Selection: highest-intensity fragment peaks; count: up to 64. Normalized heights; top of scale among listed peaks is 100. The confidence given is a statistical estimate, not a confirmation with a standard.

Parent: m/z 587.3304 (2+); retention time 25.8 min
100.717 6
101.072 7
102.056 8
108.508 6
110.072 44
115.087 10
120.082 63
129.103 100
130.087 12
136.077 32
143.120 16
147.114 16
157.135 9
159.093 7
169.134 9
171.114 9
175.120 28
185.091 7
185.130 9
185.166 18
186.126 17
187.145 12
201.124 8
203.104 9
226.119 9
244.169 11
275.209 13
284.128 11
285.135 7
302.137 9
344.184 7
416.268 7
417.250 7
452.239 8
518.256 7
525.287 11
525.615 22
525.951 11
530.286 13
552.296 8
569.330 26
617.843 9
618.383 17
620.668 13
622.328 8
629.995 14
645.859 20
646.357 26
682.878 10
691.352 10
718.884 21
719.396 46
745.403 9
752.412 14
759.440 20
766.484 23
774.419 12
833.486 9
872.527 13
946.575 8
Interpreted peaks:
175.120,y(1)+
416.268,y(3)+
646.357,y(5)+
759.440,y(6)+
872.527,y(7)+
302.137,b(3)+
284.128,b(3)-H2O+
101.072,Imm-Q
102.056,Imm-E
Best hit: DSVILTEQIR (prob. 90%)
Elemental formula: C50H88N14O18; Cleavages seen: 5 of 9; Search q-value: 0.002; Organism: Acididesulfobacillus acetoxydans; Order taken from the database: D1-V3, T6-E7, Q8-I9

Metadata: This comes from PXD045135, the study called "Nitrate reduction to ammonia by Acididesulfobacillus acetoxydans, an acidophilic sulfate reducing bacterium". The sample derives from Acididesulfobacillus acetoxydans. The sample: strain: DSM 29876; material: cells; medium: anoxic basal medium with glycerol and yeast extract; time: mid-exponential phase; treatment: sulfate as electron acceptor (20 mM sulfate). Digestion enzyme: trypsin. These are HCD spectra acquired on Orbitrap Exploris 480.